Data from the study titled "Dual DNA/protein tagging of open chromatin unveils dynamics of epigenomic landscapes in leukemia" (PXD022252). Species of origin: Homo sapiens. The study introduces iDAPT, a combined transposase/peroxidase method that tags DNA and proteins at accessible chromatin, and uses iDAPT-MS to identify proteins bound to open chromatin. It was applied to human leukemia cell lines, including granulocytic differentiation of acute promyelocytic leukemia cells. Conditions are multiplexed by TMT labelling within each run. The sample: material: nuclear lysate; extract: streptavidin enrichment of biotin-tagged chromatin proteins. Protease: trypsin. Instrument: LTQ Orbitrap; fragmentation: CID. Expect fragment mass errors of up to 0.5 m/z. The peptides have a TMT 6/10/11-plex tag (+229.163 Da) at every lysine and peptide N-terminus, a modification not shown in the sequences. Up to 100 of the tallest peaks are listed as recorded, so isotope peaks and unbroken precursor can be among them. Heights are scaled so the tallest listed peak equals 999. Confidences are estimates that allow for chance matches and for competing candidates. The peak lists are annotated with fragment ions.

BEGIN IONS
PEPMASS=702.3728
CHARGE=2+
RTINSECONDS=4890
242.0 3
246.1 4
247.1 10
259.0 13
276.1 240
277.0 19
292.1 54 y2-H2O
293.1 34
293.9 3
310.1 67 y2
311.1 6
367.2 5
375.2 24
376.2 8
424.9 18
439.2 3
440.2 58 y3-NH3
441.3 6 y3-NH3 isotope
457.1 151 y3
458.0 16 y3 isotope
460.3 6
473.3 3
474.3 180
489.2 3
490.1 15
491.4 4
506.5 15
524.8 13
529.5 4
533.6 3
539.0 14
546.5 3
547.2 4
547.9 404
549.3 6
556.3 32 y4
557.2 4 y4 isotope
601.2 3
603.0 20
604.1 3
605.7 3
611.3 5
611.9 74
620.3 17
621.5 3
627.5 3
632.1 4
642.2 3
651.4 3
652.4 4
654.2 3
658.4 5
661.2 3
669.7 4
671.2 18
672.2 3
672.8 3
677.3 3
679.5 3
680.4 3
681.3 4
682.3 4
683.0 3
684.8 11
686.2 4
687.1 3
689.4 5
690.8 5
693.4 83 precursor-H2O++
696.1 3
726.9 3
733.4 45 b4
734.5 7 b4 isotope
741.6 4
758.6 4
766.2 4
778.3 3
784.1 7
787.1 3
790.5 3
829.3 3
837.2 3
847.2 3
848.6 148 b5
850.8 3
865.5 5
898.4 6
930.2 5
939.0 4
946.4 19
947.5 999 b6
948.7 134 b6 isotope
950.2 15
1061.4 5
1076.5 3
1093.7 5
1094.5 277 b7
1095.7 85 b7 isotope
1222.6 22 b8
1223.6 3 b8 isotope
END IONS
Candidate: LYNLDVFQY (firm, 99%)
Mods: only the fixed ones | Theoretical neutral mass: 1402.7336 Da | Intensity explained: 61% | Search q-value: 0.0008 | Source protein: Neutral alpha-glucosidase AB (GANAB, Q14697) | Measured neutral mass: 1402.731 Da | Termini: one end was not made by the enzyme